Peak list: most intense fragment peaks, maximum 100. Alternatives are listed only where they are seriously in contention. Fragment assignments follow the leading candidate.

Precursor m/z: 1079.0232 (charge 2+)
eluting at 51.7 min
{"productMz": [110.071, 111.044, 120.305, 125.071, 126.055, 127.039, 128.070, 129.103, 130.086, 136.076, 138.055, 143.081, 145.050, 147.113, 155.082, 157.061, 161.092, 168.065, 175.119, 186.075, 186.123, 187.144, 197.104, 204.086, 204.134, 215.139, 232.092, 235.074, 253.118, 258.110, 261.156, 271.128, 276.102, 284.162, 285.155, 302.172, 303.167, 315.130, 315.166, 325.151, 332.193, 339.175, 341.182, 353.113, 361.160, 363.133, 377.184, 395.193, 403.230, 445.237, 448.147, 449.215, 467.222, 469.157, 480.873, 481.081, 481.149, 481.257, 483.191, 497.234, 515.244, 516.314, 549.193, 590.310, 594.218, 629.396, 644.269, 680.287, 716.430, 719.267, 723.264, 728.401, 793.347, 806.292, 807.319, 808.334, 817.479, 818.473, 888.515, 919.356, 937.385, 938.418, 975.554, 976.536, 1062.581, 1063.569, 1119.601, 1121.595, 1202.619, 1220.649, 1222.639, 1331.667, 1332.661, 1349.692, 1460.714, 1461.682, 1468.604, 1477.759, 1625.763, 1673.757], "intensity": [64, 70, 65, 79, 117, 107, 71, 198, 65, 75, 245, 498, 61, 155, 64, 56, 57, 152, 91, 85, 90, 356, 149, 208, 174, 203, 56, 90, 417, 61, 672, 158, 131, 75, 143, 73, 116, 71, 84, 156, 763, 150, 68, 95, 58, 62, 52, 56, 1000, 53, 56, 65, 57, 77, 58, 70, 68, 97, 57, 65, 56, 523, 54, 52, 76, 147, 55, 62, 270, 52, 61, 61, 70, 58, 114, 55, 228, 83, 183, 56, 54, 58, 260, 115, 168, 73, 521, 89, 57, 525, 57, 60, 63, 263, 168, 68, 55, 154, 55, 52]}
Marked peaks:
147.113 → y1 +K
204.134 → y2 +G
261.156 → y3 +G
332.193 → y4 +A
403.230 → y5 +A
516.314 → y6 +L
629.396 → y7 +L
716.430 → y8 +S
817.479 → y9 +T
888.515 → y10 +A
975.554 → y11 +S
1062.581 → y12 +S
1119.601 → y13 +G
1220.649 → y14 +T
1349.692 → y15 +E
1477.759 → y16 +Q
215.139 → b2 +TL
302.172 → b3 +S
680.287 → b7
937.385 → b9 +QE
129.103 → y1-H2O
130.086 → y1-NH3
186.123 → y2-H2O
315.166 → y4-NH3
1332.661 → y15-NH3
1460.714 → y16-NH3
284.162 → b3-H2O
341.182 → b4-H2O
515.244 → b6-H2O
187.144 → a2
143.081 → internal AA
232.092 → internal SGS
235.074 → internal SM[+15.9949]
258.110 → internal QE
276.102 → internal M[+15.9949]Q
363.133 → internal SM[+15.9949]Q
Candidates, best first:
- TLSGSSM[+15.9949]QETGSSATSLLAAGGK	99%
Chemical formula: C86H149N25O37S
Monoisotopic mass: 2156.0267 Da
Precursor mass error: +2.4 ppm
Intensity explained: 60%
Bond coverage: 18 of 22
Precursor neutral mass: 2156.032 Da

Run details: The sample was sourced from Drosophila melanogaster. Digestion enzyme: trypsin. Which instrument and fragmentation? Q Exactive and HCD.